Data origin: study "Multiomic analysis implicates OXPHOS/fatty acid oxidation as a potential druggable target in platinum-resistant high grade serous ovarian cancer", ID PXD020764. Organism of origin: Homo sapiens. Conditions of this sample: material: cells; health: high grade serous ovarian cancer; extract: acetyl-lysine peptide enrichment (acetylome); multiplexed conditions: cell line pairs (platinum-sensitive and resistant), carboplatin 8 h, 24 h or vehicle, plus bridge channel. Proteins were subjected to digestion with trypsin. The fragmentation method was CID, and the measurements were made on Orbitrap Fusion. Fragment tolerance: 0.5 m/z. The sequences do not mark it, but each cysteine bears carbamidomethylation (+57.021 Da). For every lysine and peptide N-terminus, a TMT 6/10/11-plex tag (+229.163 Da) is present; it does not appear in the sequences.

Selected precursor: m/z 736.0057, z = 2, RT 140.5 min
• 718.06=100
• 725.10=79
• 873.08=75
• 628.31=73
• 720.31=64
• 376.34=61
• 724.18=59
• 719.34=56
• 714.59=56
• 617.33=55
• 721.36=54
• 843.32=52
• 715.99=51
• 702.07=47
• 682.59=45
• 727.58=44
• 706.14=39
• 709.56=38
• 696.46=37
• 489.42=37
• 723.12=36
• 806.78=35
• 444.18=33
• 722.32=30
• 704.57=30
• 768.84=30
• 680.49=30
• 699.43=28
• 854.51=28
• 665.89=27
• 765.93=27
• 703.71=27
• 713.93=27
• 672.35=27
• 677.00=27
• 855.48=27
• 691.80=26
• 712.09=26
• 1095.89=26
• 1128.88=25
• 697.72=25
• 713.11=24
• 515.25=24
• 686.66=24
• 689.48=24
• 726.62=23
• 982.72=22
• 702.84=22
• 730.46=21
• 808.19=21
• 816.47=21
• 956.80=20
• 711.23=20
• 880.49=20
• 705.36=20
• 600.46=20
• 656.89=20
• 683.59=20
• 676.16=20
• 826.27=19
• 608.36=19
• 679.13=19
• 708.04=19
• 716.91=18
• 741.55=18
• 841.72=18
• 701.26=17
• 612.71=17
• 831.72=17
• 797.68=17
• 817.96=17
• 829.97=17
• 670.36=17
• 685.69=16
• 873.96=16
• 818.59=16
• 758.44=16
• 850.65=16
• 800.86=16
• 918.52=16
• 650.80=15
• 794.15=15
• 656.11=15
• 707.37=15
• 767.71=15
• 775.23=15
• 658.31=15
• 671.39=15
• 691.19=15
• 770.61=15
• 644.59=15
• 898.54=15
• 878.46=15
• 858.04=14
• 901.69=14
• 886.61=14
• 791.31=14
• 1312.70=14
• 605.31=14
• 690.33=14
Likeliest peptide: LTAILLQIK [confident]
Molecular formula: C64[13C]8H129N13[15N]2O16 | Theoretical neutral mass: 1469.9951 Da | Error: +1.2 ppm | Intensity explained: 15% | Cleavages seen: 7 of 8 | From protein: Protein lin-9 homolog (LIN9, Q5TKA1) | Location: 467-475 | Measured neutral mass: 1469.997 Da
Marked peaks: 376.34 y_1; 444.18 b_2; 489.42 y_2; 515.25 b_3; 617.33 y_3; 628.31 b_4; 730.46 y_4; 741.55 b_5; 843.32 y_5; 854.51 b_6; 982.72 b_7